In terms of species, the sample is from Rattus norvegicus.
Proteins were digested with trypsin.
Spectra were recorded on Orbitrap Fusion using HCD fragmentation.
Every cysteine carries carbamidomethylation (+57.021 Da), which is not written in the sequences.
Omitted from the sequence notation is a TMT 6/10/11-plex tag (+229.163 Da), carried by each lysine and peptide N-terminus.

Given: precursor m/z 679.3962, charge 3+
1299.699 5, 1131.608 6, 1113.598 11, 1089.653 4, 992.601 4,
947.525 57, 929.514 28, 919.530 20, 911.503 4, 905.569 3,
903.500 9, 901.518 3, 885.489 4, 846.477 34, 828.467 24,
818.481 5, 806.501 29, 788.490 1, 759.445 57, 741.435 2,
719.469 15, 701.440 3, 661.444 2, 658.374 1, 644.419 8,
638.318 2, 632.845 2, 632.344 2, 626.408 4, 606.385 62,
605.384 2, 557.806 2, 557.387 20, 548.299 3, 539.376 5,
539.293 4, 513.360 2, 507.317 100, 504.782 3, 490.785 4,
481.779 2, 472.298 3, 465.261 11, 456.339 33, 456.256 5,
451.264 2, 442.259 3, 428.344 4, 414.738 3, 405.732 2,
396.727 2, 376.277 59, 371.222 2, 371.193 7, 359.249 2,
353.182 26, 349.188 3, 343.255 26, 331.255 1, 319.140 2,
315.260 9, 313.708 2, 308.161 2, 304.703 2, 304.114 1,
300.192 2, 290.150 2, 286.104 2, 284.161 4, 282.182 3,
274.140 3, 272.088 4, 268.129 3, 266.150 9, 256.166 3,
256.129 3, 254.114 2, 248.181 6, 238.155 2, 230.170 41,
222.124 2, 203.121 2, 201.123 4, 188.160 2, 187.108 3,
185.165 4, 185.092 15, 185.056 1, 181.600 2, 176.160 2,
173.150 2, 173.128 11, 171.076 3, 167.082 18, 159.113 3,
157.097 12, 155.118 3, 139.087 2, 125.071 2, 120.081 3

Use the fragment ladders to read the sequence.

The precursor appears at m/z 679.3962 with charge 3+; its neutral mass is 2035.167 Da.

Stepping through the y ions from the C-terminus, beginning from water plus a proton (19.018):
y1 376.277: +357.259 = K(+229.16)
y2 507.317: +131.040 = M
y3 606.385: +99.068 = V
y4 719.469: +113.084 = L/I
y5 806.501: +87.032 = S
y6 905.569: +99.068 = V
y7 992.601: +87.032 = S
y8 1089.653: +97.052 = P
Delta (MH+ - last y): 946.52 = residues left unassigned

Take a proton (1.007) as the start and read the b series from the N-terminus:
b1 343.255: +342.248 = L/I with the terminal +229.16
b2 456.339: +113.084 = L/I
b3 557.387: +101.048 = T
b4 644.419: +87.032 = S
b5 759.445: +115.026 = D
b6 846.477: +87.032 = S
b7 947.525: +101.048 = T
b9 1131.608: +184.083 = maybe P + S; order not shown

Match = LITSDSTPSVSLVMK, mass (calc.) = 2035.164 Da. The steps do not tell L from I, so the letters chosen there are not shown by the ladders.

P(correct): 99%
Matched peaks: int PS-CO (157.097) | int SV-CO (159.113) | int PS-H2O (167.082) | int SL-CO (173.128) | int PS (185.092) | int SV (187.108) | int SL (201.123) | intact tag (230.170) | int SVS-H2O (256.129) | int PSV-H2O (266.150) | int SVS (274.140) | int VSL-H2O (282.182) | int PSV (284.161) | int TSD-H2O (286.104) | int VSL (300.192) | int TSD (304.114) | a1 (315.260) | b1 (343.255) | y1-NH3 (359.249) | int PSVS (371.193) | y1 (376.277) | a2 (428.344) | b2 (456.339) | y2 (507.317) | b3-H2O (539.376) | b3 (557.387) | y3 (606.385) | b4-H2O (626.408) | b4 (644.419) | y4 (719.469) | b5-H2O (741.435) | b5 (759.445) | y5-H2O (788.490) | y5 (806.501) | a6 (818.481) | b6-H2O (828.467) | b6 (846.477) | y6 (905.569) | a7 (919.530) | b7-H2O (929.514) | b7 (947.525) | y7 (992.601) | y8 (1089.653) | b9-H2O (1113.598) | b9 (1131.608) | b11-H2O (1299.699)